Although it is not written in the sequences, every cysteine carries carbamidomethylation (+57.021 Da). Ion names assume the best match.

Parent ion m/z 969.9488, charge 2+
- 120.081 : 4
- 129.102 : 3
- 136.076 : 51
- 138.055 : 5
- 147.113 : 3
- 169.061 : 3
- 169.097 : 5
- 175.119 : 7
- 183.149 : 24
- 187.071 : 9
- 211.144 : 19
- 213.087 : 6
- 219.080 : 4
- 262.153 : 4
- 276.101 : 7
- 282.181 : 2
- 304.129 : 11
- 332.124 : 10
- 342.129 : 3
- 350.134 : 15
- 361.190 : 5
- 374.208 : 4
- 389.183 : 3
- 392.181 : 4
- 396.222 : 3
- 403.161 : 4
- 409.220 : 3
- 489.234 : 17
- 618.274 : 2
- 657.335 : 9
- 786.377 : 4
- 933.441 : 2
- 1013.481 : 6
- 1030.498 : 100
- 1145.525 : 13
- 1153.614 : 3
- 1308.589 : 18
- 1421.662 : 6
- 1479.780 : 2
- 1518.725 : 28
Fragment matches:
y1 +R: 175.119
y2 +S: 262.153
y3 +F: 409.220
y5 +TF: 657.335
y6 +E: 786.377
y7 +F: 933.441
y8 +P: 1030.498
y9 +D: 1145.525
y10 +Y: 1308.589
y11 +L: 1421.662
y12 +P: 1518.725
b2 +EG: 187.071
b3 +Y: 350.134
y8-NH3: 1013.481
b2-H2O: 169.061
b3-H2O: 332.124
b4-H2O: 403.161
int. AP: 169.097
int. PL-CO: 183.149
int. PL: 211.144
int. DP: 213.087
int. APL: 282.181
int. PLY: 374.208
int. GYAP: 389.183
int. LYD: 392.181
int. PLYD: 489.234
imm(F): 120.081
imm(Y): 136.076
Putative peptide: EGYAPLYDPFETFFSR
Probability correct: 99%
Modifications: none
Monoisotopic mass: 1937.8836 Da
Precursor mass error: -0.3 ppm
Matched intensity: 88%
Cleavages seen: 13 of 15
Precursor neutral mass: 1937.883 Da

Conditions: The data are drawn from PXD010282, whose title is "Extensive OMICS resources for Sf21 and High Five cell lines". Organisms in this study: Spodoptera frugiperda and Trichoplusia ni. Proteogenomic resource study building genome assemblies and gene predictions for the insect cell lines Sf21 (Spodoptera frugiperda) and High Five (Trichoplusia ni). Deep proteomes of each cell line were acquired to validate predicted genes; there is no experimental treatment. Sample conditions: strain: Sf21; material: cells; extract: tryptic peptides, high pH reversed-phase prefractionated; method: MaxQuant Andromeda peak list, HCD FTMS. Digestion of the proteins employed trypsin. Processing: isotope clusters collapsed and converted to charge 1; other peaks left as measured.